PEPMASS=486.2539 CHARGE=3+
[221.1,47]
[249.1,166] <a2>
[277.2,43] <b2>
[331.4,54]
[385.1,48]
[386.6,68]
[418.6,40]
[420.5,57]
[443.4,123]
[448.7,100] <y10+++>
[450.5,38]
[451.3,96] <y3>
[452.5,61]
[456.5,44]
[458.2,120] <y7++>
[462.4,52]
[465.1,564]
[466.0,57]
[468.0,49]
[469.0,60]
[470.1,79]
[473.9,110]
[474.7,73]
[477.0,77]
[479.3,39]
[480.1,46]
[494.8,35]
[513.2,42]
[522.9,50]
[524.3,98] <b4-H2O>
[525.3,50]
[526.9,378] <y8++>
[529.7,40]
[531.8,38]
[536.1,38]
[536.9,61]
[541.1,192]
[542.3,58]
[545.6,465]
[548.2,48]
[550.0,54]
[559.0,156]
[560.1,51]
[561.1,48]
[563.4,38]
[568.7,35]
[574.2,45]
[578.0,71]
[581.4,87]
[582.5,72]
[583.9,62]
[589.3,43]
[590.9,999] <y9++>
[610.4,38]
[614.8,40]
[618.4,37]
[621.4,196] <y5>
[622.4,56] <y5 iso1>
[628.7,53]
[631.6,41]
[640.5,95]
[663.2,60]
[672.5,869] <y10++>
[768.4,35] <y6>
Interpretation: LYKHFM[Oxidation]GLFRE
Assignment confidence: near certain, 99%
PTMs: oxidation on M6 | Monoisotopic mass: 1455.7333 Da | Precursor mass error: +4.5 ppm | Bond coverage: 7 of 10 | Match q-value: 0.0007 | Protein match: PB1 domain-containing protein (MHJ_0662, Q4A926) | Residues: 1191-1201 | Organism: Mesomycoplasma hyopneumoniae | Order not shown by the fragments: G7-L8, F9-E11

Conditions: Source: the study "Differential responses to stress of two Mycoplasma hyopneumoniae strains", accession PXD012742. The study covers Mesomycoplasma hyopneumoniae J and Mesomycoplasma hyopneumoniae 7448. Digested with trypsin. Instrument: LTQ Orbitrap Elite; fragmentation: CID. Fragments were measured at unit resolution, so match them within 0.5 m/z.